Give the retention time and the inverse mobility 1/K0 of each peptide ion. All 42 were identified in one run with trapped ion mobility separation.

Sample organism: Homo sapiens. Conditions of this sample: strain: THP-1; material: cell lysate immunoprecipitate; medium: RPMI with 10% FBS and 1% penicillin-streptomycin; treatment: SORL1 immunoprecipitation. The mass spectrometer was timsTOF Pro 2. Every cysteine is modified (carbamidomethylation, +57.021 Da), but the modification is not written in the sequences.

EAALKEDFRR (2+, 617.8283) RT 9.0 min; 1/K0 = 0.915
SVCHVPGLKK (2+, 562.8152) RT 8.0 min; 1/K0 = 0.885
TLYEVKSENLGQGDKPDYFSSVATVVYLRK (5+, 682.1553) RT 30.3 min; 1/K0 = 0.968
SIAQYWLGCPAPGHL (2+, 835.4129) RT 33.0 min; 1/K0 = 1.057
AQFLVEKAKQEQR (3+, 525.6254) RT 10.4 min; 1/K0 = 0.788
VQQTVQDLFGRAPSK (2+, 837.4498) RT 19.9 min; 1/K0 = 1.085
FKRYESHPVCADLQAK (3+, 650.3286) RT 10.7 min; 1/K0 = 0.861
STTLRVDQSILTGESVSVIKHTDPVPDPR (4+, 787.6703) RT 28.2 min; 1/K0 = 1.011
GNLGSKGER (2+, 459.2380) RT 8.9 min; 1/K0 = 0.781
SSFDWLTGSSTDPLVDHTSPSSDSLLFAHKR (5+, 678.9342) RT 33.4 min; 1/K0 = 0.921
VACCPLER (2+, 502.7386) RT 10.0 min; 1/K0 = 0.828
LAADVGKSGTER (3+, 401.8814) RT 6.9 min; 1/K0 = 0.768
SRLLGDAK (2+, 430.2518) RT 7.0 min; 1/K0 = 0.795
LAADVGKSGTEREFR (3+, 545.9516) RT 10.7 min; 1/K0 = 0.852
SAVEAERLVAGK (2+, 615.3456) RT 13.2 min; 1/K0 = 0.921
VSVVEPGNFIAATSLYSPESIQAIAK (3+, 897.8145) RT 39.8 min; 1/K0 = 1.128
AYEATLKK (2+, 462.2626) RT 6.6 min; 1/K0 = 0.788
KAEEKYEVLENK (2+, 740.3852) RT 9.0 min; 1/K0 = 0.995
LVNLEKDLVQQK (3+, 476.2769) RT 19.6 min; 1/K0 = 0.800
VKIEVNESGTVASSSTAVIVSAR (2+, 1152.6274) RT 23.1 min; 1/K0 = 1.255
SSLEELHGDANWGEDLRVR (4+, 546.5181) RT 23.9 min; 1/K0 = 0.850
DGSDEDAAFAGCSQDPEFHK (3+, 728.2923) RT 16.1 min; 1/K0 = 0.868
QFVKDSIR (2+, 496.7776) RT 9.6 min; 1/K0 = 0.851
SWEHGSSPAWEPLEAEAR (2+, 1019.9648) RT 24.2 min; 1/K0 = 1.145
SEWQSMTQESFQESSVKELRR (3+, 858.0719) RT 22.6 min; 1/K0 = 0.976
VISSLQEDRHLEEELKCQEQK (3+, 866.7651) RT 18.7 min; 1/K0 = 1.074
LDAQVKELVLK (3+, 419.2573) RT 20.5 min; 1/K0 = 0.739
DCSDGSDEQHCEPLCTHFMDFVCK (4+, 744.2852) RT 28.0 min; 1/K0 = 0.825
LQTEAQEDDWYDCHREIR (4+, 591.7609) RT 16.3 min; 1/K0 = 0.833
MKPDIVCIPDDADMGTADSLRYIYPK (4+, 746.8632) RT 32.0 min; 1/K0 = 0.959
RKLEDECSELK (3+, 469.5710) RT 7.6 min; 1/K0 = 0.774
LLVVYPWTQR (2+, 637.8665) RT 31.3 min; 1/K0 = 0.945
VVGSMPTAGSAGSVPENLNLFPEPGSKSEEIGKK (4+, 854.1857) RT 28.5 min; 1/K0 = 1.027
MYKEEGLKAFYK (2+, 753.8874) RT 15.9 min; 1/K0 = 1.039
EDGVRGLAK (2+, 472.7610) RT 7.4 min; 1/K0 = 0.814
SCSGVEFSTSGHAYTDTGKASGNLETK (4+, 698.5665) RT 14.7 min; 1/K0 = 0.954
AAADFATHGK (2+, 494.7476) RT 6.7 min; 1/K0 = 0.818
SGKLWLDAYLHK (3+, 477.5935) RT 24.8 min; 1/K0 = 0.773
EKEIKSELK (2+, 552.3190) RT 6.0 min; 1/K0 = 0.890
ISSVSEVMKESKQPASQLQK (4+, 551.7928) RT 16.9 min; 1/K0 = 0.797
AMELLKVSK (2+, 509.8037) RT 16.2 min; 1/K0 = 0.864
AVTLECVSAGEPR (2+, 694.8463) RT 17.3 min; 1/K0 = 0.941